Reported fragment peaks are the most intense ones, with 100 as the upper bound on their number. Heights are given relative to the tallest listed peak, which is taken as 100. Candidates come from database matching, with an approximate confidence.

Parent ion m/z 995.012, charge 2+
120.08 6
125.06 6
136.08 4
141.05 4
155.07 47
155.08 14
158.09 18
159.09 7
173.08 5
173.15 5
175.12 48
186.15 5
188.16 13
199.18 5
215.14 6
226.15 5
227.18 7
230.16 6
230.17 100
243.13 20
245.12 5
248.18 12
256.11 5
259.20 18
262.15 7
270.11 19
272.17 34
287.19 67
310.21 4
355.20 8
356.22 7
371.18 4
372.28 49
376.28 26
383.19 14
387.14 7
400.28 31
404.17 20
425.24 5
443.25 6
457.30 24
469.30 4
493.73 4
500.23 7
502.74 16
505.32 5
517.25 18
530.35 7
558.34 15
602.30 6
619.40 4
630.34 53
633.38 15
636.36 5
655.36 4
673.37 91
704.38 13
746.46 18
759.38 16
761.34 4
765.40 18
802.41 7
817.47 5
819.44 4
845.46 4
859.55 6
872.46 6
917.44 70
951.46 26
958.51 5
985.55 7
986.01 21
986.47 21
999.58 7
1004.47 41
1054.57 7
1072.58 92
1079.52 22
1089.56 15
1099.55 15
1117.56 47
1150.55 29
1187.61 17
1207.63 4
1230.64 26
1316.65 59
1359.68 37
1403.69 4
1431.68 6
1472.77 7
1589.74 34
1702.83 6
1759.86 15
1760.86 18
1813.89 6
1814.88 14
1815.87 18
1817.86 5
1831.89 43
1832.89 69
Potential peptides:
#1 [TMT6plex]-GLGTDEDSLIEIIC[Carbamidomethyl]S[Dehydrated]R (high)
Modifications: a TMT 6/10/11-plex tag on the N-terminus, carbamidomethylation on C14 and dehydration on S15 | Formula: C81[13C]4H142N21[15N]O30S | Theoretical neutral mass: 1988.0087 Da | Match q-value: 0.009
Peak assignments:
158.09	y1-NH3+
175.12	y1+
199.18	LI-CO internal
215.14	IE-CO internal
227.18	LI internal
230.17	whole tag
243.13	IE internal
259.20	a1+
287.19	b1+
356.22	LIE internal
372.28	a2+
387.14	y3-NH3+
400.28	b2+
404.17	y3+
443.25	SLIE internal
457.30	b3+
469.30	LIEI internal
500.23	y4-NH3+
517.25	y4+
530.35	a4+
558.34	b4+
630.34	y5+
655.36	b5-H2O+
673.37	b5+
759.38	y6+
802.41	b6+
872.46	y7+
917.44	b7+
985.55	y8+
986.01	parent-H2O++
986.47	b8-H2O+
1004.47	b8+
1054.57	y9-H2O+
1072.58	y9+
1089.56	a9+
1099.55	b9-H2O+
1117.56	b9+
1187.61	y10+
1230.64	b10+
1316.65	y11+
1359.68	b11+
1431.68	y12+
1472.77	b12+
1589.74	y14+
1702.83	y15+

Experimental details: Source organism: Homo sapiens. Proteogenomic study of lung adenocarcinoma in never-smokers lacking EGFR and ALK alterations, integrating genome, transcriptome and TMT-based proteome and phosphoproteome of tumors and adjacent normal tissue. Tumors were classified into proliferation, immune, angiogenesis and metabolism subgroups with distinct outcomes. Each run is one high-pH fraction of a TMT 10-plex set mixing several patients' samples. Recorded for this sample: material: lung tissue; clinical group: never-smoker lung adenocarcinoma without EGFR or ALK alteration; extract: tryptic peptides, high-pH reversed-phase fraction, global proteome; fraction: 12. The peptides come from proteins digested with trypsin. Instrument and fragmentation method: Q Exactive, HCD.